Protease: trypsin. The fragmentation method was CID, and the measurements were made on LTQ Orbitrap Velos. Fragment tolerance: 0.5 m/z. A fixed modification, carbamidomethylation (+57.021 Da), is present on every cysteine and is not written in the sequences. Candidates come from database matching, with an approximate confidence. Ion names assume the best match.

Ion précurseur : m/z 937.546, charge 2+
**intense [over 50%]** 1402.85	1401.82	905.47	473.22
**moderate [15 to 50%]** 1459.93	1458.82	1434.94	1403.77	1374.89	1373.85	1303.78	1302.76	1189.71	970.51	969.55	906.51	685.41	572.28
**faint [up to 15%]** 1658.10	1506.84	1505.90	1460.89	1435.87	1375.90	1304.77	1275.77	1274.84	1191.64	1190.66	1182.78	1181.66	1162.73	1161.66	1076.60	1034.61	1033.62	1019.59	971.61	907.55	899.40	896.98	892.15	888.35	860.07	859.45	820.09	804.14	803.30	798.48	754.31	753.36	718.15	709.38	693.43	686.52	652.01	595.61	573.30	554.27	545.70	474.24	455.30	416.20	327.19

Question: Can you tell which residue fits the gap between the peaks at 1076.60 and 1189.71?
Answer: That is a gap of 113.11, so it matches leucine or isoleucine (L/I) (residue mass 113.08).

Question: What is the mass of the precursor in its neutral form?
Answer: 1873.077 Da, from (m/z − 1.00728) × 2.

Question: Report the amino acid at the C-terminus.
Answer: That is lysine (K).

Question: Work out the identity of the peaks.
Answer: 416.20 y(4) | 473.22 y(5) +G | 572.28 y(6) +V | 685.41 y(7) +L | 798.48 y(8) +I | 969.55 y(10) +GN | 1181.66 y(12) +PD | 1434.94 y(14) +PR | 718.15 y(14)(2+) | 1505.90 y(15) +A | 753.36 y(15)(2+) | 859.45 y(17)(2+) +IV | 693.43 b(7) | 905.47 b(9) +PD | 1076.60 b(11) +GN | 1189.71 b(12) +I | 1302.76 b(13) +L | 652.01 b(13)(2+) | 1401.82 b(14) +V | 1458.82 b(15) +G | 455.30 y(5)-H2O | 554.27 y(6)-H2O | 888.35 b(9)-NH3 | 1161.66 a(12) | 1274.84 a(13) | 1373.85 a(14) | 474.24 y(5) isotope | 573.30 y(6) isotope | 686.52 y(7) isotope | 906.51 b(9) isotope | 970.51 y(10) isotope | 1182.78 y(12) isotope | 1190.66 b(12) isotope | 1303.78 b(13) isotope | 1402.85 b(14) isotope | 1435.87 y(14) isotope | 1459.93 b(15) isotope | 1506.84 y(15) isotope

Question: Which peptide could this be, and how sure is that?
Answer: GVIVAPRPDGNILVGPTAK (near certain, 99%)

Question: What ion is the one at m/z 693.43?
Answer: The ion b(7) accounts for m/z 693.43: the first 7 residues (GVIVAPR), charge 1+.